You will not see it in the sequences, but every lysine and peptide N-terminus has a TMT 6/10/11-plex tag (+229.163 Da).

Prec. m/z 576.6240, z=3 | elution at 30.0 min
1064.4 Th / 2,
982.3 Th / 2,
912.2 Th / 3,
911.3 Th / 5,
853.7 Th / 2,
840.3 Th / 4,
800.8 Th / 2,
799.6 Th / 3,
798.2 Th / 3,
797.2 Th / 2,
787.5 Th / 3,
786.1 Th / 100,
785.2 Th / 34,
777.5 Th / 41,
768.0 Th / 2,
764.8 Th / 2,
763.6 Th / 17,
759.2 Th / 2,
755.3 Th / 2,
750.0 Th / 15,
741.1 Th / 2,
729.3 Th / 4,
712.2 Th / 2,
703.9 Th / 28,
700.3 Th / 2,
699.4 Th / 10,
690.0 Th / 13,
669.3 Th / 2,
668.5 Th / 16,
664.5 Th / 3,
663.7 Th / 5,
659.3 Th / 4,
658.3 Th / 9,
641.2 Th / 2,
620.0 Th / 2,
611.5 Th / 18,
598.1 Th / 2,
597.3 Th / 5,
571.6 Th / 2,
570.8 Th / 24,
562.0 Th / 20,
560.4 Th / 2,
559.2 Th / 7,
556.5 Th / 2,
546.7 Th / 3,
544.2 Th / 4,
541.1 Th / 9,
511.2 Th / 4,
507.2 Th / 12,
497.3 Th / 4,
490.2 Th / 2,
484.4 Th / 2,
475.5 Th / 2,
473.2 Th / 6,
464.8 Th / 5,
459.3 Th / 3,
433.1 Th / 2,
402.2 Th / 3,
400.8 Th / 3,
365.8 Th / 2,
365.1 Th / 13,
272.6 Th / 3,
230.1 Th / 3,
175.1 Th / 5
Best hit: TAAANAAAGAAENAFR and a sodium ion in place of a proton (+21.982 Da), position not fixed by the fragments
Assignment confidence: fairly high
Other possibilities: none in contention
Protein: Secretory carrier-associated membrane protein 3 (SCAMP3, O14828)
Measured neutral mass: 1726.850 Da
Peak identities:
y1	175.1
y6^2 or b6^2	365.1
b2	402.2
b3	473.2
y4	507.2
b4	544.2
parent-H2O^3	570.8
b12^2	611.5
b5 or y5	658.3
y14^2	663.7
b13^2	668.5
y15^2	699.4
b14^2	703.9
b15^2	777.5
y8-NH3	840.3

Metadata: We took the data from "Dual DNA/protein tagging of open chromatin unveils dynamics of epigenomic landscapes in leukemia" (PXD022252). Sample: Homo sapiens. The study introduces iDAPT, a combined transposase/peroxidase method that tags DNA and proteins at accessible chromatin, and uses iDAPT-MS to identify proteins bound to open chromatin. It was applied to human leukemia cell lines, including granulocytic differentiation of acute promyelocytic leukemia cells. Conditions are multiplexed by TMT labelling within each run. Conditions of this sample: material: nuclear lysate; extract: streptavidin enrichment of biotin-tagged chromatin proteins. Digestion of the proteins employed trypsin. MS2 spectra: CID, acquired on LTQ Orbitrap. Fragment masses are of low resolution, good to about 0.5 m/z.